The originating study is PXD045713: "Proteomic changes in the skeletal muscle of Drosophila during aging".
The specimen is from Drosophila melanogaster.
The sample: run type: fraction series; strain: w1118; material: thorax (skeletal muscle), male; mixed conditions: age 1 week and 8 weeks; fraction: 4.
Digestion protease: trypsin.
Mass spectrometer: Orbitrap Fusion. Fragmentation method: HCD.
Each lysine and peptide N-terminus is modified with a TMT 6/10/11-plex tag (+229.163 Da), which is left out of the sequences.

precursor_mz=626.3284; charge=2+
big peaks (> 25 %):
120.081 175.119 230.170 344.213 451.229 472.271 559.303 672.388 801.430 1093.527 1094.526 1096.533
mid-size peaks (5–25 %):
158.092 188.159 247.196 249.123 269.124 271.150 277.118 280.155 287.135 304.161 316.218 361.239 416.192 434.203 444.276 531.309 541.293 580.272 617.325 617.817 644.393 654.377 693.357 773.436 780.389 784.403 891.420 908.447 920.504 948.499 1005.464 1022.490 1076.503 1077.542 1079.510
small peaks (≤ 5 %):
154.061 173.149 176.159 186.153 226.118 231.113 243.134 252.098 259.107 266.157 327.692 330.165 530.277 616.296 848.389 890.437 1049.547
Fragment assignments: immonium F 120.081; y1-NH3 158.092; y1 175.119; cleaved tag 230.170; internal LE 243.134; internal EF-CO 249.123; internal EF-H2O 259.107; internal EF 277.118; y2-NH3 287.135; y2 304.161; a1 316.218; internal SLE 330.165; b1 344.213; y3-NH3 434.203; a2 444.276; y3 451.229; b2 472.271; a3 531.309; b3-H2O 541.293; b3 559.303; y4 580.272; prec-H2O²⁺ 617.325; prec-NH3²⁺ 617.817; a4 644.393; b4-H2O 654.377; b4 672.388; y5 693.357; a5 773.436; y6 780.389; b5-NH3 784.403; b5 801.430; y7-H2O 890.437; y7-NH3 891.420; y7 908.447; a6 920.504; b6 948.499; a7 1049.547; b7 1077.542
Putative peptide: NQSLEFER [99%]
PTMs: only the fixed ones | Molecular formula: C51[13C]4H87N14[15N]O18 | Monoisotopic mass: 1250.6458 Da | Cleavages seen: 7 of 7 | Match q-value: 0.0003 | Residues whose order the peaks leave open: none